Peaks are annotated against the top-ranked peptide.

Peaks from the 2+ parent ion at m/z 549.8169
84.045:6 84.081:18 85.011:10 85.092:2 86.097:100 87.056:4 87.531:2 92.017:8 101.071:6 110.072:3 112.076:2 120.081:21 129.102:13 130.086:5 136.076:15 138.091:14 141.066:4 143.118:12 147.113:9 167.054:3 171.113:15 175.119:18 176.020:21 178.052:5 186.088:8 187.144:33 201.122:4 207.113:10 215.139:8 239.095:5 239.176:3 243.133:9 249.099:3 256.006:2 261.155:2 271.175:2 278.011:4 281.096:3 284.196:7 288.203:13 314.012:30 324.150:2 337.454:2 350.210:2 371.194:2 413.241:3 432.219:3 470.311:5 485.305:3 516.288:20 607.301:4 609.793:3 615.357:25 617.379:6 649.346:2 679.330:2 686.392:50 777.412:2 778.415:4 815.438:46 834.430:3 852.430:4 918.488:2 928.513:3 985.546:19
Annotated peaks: 175.119 y1 +R; 288.203 y2 +I; 516.288 y4 +NN; 615.357 y5 +V; 686.392 y6 +A; 815.438 y7 +E; 928.513 y8 +L; 985.546 y9 +G; 171.113 b2 +LG; 284.196 b3 +L; 413.241 b4 +E; 271.175 y2-NH3; 143.118 a2; 215.139 int LE-CO; 243.133 int LE; 371.194 int GLEA; 84.045 immonium E-H2O; 86.097 immonium L/I; 87.056 immonium N
What it could be:
  LGLEAVNNIR - confident, 99%
Precursor mass error: -0.1 ppm | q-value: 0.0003 | From protein: Candidate alpha-glycosidase Glycoside hydrolase family 97 (Fjoh_3805, A5FD99) | Protein positions: 68-77 | Species: Flavobacterium johnsoniae | Precursor neutral mass: 1097.619 Da

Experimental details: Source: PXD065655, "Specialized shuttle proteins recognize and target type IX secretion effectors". This one is from Flavobacterium johnsoniae. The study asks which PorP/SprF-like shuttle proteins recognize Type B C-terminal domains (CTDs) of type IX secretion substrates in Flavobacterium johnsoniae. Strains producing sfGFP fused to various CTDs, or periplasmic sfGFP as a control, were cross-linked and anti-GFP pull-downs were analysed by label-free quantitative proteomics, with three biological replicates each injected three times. The enzyme used for digestion was trypsin. Spectra were acquired on Q Exactive Plus. Fragment peaks have been charge-reduced to 1+ wherever their charge could be determined.